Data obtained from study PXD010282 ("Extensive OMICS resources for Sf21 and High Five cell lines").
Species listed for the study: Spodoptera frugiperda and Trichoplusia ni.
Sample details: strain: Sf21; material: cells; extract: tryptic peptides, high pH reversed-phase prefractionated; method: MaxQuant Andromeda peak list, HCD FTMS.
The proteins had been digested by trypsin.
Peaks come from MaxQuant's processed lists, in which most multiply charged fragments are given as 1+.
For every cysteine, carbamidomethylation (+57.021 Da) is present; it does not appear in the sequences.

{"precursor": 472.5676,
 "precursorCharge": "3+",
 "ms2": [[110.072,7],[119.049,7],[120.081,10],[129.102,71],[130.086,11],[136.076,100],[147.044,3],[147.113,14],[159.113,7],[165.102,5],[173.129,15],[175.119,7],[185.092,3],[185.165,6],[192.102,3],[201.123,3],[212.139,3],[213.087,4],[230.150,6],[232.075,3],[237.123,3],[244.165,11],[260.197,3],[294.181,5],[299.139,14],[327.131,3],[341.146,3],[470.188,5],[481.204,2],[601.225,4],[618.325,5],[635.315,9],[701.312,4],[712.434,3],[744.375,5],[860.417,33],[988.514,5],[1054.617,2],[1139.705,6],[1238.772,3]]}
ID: YYTKPENEMLK, probability 99%
Chemical formula: C64H98N14O20S; Calculated monoisotopic mass: 1414.6803 Da; Error: +0.5 ppm; Bonds covered: 5 of 10; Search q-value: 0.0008
Peak identities:
ion	m/z
y1-H2O	129.102
y1-NH3	130.086
immonium Y	136.076
y1	147.113
internal TK-H2O	212.139
internal TK	230.150
y2	260.197
a2	299.139
b2	327.131
internal PEN	341.146
internal PENE	470.188
internal PENEM	601.225
b5-H2O	635.315
y7	860.417
y8	988.514